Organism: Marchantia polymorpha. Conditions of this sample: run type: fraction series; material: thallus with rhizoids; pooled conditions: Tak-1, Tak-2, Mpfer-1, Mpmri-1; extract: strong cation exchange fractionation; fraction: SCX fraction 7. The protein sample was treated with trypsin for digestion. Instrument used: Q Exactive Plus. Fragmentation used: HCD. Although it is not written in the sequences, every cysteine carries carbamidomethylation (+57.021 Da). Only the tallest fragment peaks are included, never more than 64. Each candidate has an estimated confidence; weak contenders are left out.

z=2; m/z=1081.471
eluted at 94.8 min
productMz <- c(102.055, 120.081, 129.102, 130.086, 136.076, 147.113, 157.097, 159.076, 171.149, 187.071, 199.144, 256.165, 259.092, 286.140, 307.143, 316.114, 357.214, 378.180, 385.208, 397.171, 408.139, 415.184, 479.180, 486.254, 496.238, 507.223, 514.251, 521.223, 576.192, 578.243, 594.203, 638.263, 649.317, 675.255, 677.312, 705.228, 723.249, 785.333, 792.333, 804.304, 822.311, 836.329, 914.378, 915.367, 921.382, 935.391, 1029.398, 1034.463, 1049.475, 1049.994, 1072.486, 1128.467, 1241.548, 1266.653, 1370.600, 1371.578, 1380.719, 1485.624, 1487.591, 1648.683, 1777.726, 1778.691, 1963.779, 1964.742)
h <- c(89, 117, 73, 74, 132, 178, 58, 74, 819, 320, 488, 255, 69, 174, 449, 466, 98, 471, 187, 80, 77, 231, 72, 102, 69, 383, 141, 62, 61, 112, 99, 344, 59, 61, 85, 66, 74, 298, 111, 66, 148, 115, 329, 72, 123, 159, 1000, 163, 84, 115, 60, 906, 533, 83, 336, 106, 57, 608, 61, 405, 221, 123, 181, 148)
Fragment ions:
ion	m/z
y8	1029.398
y9	1128.467
a2	171.149
y12	1485.624
y10	1241.548
b2	199.144
y3	378.180
GEE internal	316.114
y2	307.143
y13	1648.683
y4	507.223
y5	638.263
y11	1370.600
y7	914.378
GE internal	187.071
y6	785.333
b3	256.165
VGEE internal	415.184
y14	1777.726
b4	385.208
y16	1963.779
y1	147.113
VGE internal	286.140
b9	1034.463
b5	514.251
immonium Y	136.076
b8	921.382
immonium F	120.081
b7	792.333
a5	486.254
a4	357.214
immonium E	102.055
b6	677.312
EYD internal	408.139
y1-NH3	130.086
GE-CO internal	159.076
y1-H2O	129.102
GEEY internal	479.180
EE internal	259.092
b5-H2O	496.238
YDEL internal	521.223
a6	649.317
VG internal	157.097
Best match: VVGEEYDELVDEFMEACK
Conf.: almost certain, 99%
Mods: only the fixed ones | Formula: C93H140N20O35S2 | Calculated monoisotopic mass: 2160.9231 Da | Intensity explained: 85% | Order taken from the database: none